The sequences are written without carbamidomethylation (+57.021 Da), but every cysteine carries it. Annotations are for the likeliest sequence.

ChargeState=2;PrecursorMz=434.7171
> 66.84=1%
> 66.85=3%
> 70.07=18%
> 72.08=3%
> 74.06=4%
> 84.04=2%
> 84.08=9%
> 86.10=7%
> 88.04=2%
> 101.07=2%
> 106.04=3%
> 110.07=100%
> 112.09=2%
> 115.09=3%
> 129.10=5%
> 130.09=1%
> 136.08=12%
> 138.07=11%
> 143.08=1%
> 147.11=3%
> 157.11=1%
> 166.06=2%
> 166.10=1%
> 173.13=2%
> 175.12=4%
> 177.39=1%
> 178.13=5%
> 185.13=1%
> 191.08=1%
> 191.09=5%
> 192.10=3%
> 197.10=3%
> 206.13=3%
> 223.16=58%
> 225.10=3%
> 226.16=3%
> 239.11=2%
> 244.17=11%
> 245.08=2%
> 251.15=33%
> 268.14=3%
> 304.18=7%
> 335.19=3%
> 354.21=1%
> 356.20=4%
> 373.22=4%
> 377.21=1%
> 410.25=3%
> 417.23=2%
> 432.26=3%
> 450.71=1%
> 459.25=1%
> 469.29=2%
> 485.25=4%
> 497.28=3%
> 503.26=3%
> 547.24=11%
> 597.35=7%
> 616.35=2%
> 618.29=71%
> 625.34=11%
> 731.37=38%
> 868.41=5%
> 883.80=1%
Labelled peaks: 84.04: immonium E-H2O; 86.10: immonium L/I; 88.04: immonium D; 110.07: immonium H; 112.09: immonium R-NH3; 115.09: internal AA-CO; 143.08: internal AA; 185.13: internal LA; 223.16: a2; 245.08: y2-H2O; 251.15: b2; 304.18: b3-H2O; 356.20: internal AAGR; 547.24: y5; 618.29: y6; 731.37: y7
Peptide matches:
* HLAAGRED [0.85]
* anything else [0.15]
Mods: none | Elemental formula: C35H57N13O13 | Bonds covered: 3 of 7 | Taxon: Streptomyces rimosus | Observed mass: 867.420 Da | Order not fixed by the main ion series: A4-D8

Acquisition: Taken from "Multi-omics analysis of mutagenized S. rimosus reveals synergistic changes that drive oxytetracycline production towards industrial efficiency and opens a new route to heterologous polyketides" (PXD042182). Origin (species): Streptomyces rimosus subsp. rimosus. The sample: material: cells. Protease: trypsin. Instrument of acquisition: Q Exactive HF. The peak lists were processed by MaxQuant, which moves fragments of known charge to their 1+ m/z.